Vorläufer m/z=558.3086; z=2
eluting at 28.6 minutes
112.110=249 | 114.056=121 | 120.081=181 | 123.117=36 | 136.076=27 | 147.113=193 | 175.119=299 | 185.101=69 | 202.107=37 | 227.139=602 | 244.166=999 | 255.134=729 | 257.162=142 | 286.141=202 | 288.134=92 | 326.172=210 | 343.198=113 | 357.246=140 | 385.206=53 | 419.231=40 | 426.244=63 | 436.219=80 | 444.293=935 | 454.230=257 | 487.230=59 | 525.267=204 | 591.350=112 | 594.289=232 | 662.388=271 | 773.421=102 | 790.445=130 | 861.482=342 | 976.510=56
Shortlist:
1. [Delta:H(2)C(2)]-LDAQASFLPK | 0.90
PTMs: an acetaldehyde adduct on the N-terminus
Error: +0.3 ppm
Bond coverage: 8 of 9
Protein: Inter-alpha-trypsin inhibitor heavy chain H1 (ITIH1, P19827)
Location: 205-214
Taxon: Homo sapiens
Measured neutral mass: 1114.603 Da
Peaks accounted for: 147.113 = y(1), 244.166 = y(2), 357.246 = y(3), 591.350 = y(5), 662.388 = y(6), 790.445 = y(7), 861.482 = y(8), 976.510 = y(9), 255.134 = b(2), 326.172 = b(3), 454.230 = b(4), 525.267 = b(5), 773.421 = y(7)-NH3, 436.219 = b(4)-H2O, 594.289 = b(6)-H2O, 112.110 = a(1), 227.139 = a(2), 419.231 = internal ASFL, 120.081 = immonium F

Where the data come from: Sample species: Homo sapiens. The sample: material: amniotic fluid. Protein digestion was performed with trypsin. Instrument = Orbitrap Exploris 480.